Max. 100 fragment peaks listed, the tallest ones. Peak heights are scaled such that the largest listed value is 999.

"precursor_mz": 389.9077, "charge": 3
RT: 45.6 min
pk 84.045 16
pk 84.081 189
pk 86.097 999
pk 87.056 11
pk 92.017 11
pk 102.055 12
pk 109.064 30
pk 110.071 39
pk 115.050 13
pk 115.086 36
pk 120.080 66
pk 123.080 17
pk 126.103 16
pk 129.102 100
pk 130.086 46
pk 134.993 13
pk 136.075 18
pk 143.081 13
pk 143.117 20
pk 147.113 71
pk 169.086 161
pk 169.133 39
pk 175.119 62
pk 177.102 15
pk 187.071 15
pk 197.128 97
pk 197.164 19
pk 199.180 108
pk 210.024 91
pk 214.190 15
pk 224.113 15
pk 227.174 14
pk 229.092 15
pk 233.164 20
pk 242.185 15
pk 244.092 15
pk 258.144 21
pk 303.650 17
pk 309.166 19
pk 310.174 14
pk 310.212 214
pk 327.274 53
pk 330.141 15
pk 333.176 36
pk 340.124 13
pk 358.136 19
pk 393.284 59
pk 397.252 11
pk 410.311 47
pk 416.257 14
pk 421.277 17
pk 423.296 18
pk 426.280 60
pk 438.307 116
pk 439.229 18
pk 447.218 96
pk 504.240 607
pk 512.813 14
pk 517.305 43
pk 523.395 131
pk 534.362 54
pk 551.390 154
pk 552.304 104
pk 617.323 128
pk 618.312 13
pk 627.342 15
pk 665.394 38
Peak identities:
y1 +K: 147.113
y3 +GE: 333.176
y5 +GG: 447.218
y5^2: 224.113
y6 +G: 504.240
y7 +I: 617.323
y7^2: 309.166
b2 +KI: 242.185
b4 +PV: 438.307
b5 +L: 551.390
y1-H2O: 129.102
y1-NH3: 130.086
y2-H2O: 258.144
b4-NH3: 421.277
b5-NH3: 534.362
a2: 214.190
a4: 410.311
a5: 523.395
int. GG-CO: 87.056
int. GG: 115.050
int. PV-CO: 169.133
int. GE: 187.071
int. PV: 197.128
int. LI-CO: 199.180
int. LI: 227.174
int. GGGG: 229.092
int. GGE: 244.092
int. IPV: 310.212
int. IPVL: 423.296
Imm-E-H2O: 84.045
Imm-K-NH3: 84.081
Imm-L/I: 86.097
Imm-E: 102.055
Putative IDs:
1. KIPVLIGGGGEK (99%)
Modifications: none; Chemical formula: C53H94N14O15; Cleavages seen: 7 of 11; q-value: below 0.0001; Protein match: Luciferase-like domain-containing protein (RAM_11815, A0A9R0NUG8); Protein positions: 154-165

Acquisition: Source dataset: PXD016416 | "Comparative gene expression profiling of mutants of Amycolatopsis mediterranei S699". Sample organism: Amycolatopsis mediterranei S699. The sample: material: cells. Digestion: trypsin. Run on Q Exactive.